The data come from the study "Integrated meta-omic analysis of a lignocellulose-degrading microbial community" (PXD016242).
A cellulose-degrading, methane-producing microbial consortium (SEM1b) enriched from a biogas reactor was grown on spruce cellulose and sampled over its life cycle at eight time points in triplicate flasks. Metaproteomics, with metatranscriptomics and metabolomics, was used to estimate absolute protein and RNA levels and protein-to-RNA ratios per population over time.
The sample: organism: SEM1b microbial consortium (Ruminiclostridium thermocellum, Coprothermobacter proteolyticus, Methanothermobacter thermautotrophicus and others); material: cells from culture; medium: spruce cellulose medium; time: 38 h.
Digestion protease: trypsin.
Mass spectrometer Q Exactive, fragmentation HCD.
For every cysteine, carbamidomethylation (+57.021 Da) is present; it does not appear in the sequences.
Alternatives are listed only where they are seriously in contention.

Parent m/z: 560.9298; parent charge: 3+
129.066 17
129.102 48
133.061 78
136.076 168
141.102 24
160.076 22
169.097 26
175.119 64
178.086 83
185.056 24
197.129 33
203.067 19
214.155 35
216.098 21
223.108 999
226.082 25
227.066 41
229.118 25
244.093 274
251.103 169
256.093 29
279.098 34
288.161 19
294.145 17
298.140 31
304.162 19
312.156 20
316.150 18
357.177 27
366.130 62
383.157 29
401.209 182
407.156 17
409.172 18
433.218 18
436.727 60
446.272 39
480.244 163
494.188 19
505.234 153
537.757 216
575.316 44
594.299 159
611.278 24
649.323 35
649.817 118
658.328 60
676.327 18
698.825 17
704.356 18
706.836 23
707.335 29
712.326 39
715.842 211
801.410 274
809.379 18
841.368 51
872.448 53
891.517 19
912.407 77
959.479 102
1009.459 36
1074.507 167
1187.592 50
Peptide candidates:
- SYDQIDSAPEEK(+14.02)ER (65%)
- SYDQIDSAPEEKE(+14.02)R (15%)
- SYDQIDSAPEE(+14.02)KER (10%)
The fragments leave the site open.
From protein: Elongation factor Tu (tuf, L7VVM9)
Interpreted peaks (best match): 175.119 y1, 304.162 y2, 446.272 y3, 575.316 y4, 288.161 y4^2+, 704.356 y5, 801.410 y6, 401.209 y6^2+, 872.448 y7, 436.727 y7^2+, 959.479 y8, 480.244 y8^2+, 1074.507 y9, 537.757 y9^2+, 1187.592 y10, 594.299 y10^2+, 658.328 y11^2+, 715.842 y12^2+, 251.103 b2, 366.130 b3, 494.188 b4, 649.323 y11-H2O^2+, 649.817 y11-NH3^2+, 706.836 y12-H2O^2+, 707.335 y12-NH3^2+, 223.108 a2, 141.102 int AP-CO, 169.097 int AP, 185.056 int DS-H2O, 203.067 int DS, 216.098 int DQ-CO, 229.118 int ID, 244.093 int DQ, 279.098 int YD, 298.140 int APE, 316.150 int IDS, 357.177 int DQI, 407.156 int YDQ, 136.076 immonium Y